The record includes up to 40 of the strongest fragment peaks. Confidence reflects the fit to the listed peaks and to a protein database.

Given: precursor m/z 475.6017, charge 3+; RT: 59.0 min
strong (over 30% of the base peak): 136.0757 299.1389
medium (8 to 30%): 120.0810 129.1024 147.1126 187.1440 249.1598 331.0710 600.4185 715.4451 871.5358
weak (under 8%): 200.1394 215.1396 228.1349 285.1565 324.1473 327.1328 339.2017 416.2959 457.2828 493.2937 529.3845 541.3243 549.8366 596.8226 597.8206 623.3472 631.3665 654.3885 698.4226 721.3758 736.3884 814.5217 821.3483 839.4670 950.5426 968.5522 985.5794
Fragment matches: y1 +K 147.1126, y3 +RL 416.2959, y4 +L 529.3845, y5 +A 600.4185, y6 +D 715.4451, y7 +V 814.5217, y8 +G 871.5358, y9 +N 985.5794, y9^2+ 493.2937, y10^2+ +L 549.8366, y11^2+ +Y 631.3665, b2 +YY 327.1328, y1-H2O 129.1024, y3-NH3^2+ 200.1394, y6-NH3 698.4226, y9-NH3 968.5522, y10-NH3^2+ 541.3243, a2 299.1389, internal LN 228.1349, internal LNG 285.1565, imm Y 136.0757
Peptide call: YYLNGVDALRLK (secure, 99%)
PTMs: none
Molecular formula: C66H105N17O18
Calculated monoisotopic mass: 1423.7823 Da
Intensity explained: 74%
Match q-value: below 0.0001
Source protein: N-alpha-acetyltransferase 30 (Naa30, Q8CES0)
Location: 349-360
Taxon: Mus musculus
Precursor neutral mass: 1423.783 Da
Residues the ladder does not order: R10-L11

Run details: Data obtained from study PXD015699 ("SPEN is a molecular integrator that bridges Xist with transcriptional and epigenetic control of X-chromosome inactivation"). The sample under study is from Mus musculus. Nuclear extracts from 50 million cells, sonication and Benzonase digestion, overnight GFP-trap magnetic agarose immunoprecipitation, five washes. The sample: material: nuclear extract; extract: GFP-trap immunoprecipitate. The protease used was trypsin. These are HCD spectra acquired on Q Exactive HF-X.